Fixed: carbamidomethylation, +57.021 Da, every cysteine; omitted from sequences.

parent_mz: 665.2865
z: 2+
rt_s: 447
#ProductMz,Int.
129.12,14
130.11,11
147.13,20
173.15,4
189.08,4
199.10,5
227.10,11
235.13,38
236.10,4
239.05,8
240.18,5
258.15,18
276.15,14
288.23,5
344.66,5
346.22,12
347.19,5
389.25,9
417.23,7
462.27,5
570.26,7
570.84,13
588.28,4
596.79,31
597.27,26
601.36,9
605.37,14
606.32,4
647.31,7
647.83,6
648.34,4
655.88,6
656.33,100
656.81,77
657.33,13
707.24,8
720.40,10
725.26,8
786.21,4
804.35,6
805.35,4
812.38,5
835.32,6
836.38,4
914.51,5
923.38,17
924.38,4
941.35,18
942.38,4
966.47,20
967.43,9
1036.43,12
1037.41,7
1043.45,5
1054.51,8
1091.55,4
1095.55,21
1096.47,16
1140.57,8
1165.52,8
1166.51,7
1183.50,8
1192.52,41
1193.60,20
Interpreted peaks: y1 +K (147.13); y2 +E (276.15); y3 +I (389.25); y5 +SE (605.37); y6 +D (720.40); y7 +D (835.32); y8 +M (966.47); y9 +E (1095.55); y10 +P (1192.52); y10^2+ (596.79); b2 +HP (235.13); b6 (725.26); b7 +S (812.38); b8 +E (941.35); b9 +I (1054.51); b10 +E (1183.50); y1-18 (129.12); y2-18 (258.15); y5-17 (588.28); b3-18 (346.22); b6-18 (707.24); b8-18 (923.38); b9-18 (1036.43); b10-18 (1165.52); precursor-18^2+ (656.33); y5 isotope (606.32); b8-18 isotope (924.38); b8 isotope (942.38); y8 isotope (967.43); y9 isotope (1096.47); b10-18 isotope (1166.51); y10 isotope (1193.60)
Proposed sequence: HPEMDDSEIEK 0.99
Mass error: +2.3 ppm; Matched intensity: 64%; Protein's organism: Nitrosopumilus maritimus; Observed mass: 1328.558 Da; Order taken from the database: none

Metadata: The specimen is from Nitrosopumilus maritimus SCM1. Conditions of this sample: strain: SCM1; material: whole cells; medium: trace metal clean medium with 1 mM ammonia. Peptides were generated by digestion with trypsin. Data were collected on Orbitrap Fusion. Low-resolution MS/MS; allow 0.5 m/z on fragment masses.